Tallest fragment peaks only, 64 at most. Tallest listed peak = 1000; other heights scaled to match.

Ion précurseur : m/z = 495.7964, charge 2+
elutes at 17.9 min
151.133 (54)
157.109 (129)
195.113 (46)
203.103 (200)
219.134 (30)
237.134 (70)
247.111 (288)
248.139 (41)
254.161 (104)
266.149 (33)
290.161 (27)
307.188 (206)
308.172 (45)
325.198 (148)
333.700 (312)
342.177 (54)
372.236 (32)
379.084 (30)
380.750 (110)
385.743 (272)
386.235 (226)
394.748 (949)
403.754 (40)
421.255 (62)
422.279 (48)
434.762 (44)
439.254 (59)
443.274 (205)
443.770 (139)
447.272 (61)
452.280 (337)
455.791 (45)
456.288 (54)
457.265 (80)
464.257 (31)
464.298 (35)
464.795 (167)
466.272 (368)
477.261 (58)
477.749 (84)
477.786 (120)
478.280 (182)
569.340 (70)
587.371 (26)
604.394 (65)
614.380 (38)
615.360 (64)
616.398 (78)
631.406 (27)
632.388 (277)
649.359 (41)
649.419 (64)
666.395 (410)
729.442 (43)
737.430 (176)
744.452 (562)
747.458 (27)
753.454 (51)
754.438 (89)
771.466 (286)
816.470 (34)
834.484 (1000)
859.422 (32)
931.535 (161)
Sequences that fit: {"RPAPPLRPS": "99%"}
Modified residues: none | Elemental formula: C44H75N15O11 | Intensity explained: 58% | Bond coverage: 7 of 8 | Observed mass: 989.578 Da
Fragment ions:
195.11	internal PP
203.10	y2
237.13	b2-NH3
254.16	b2
266.15	internal PAP
307.19	b3-H2O
308.17	b3-NH3
325.20	b3
333.70	y6^2+
342.18	y3-NH3
385.74	b7-H2O^2+
386.24	b7-NH3^2+
394.75	b7^2+
434.76	b8-NH3^2+
443.27	b8^2+
464.30	internal PPLR
569.34	y5
604.39	a6
614.38	b6-H2O
615.36	b6-NH3
632.39	b6
666.40	y6
737.43	y7
771.47	b7-NH3
816.47	y8-H2O
834.48	y8

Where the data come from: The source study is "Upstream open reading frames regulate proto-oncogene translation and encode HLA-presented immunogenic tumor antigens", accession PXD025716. The sample under study is from Homo sapiens. Sample conditions: material: CD34-enriched hematopoietic progenitor cells from mobilized blood; clinical group: benign (no hematological malignancy); extract: HLA class I peptides (W6/32 immunoaffinity); method: nano-LC-MS/MS, Orbitrap Fusion Lumos, CID, positive. The peptides went into the measurement without being digested by a protease. Ion dissociation was performed by CID.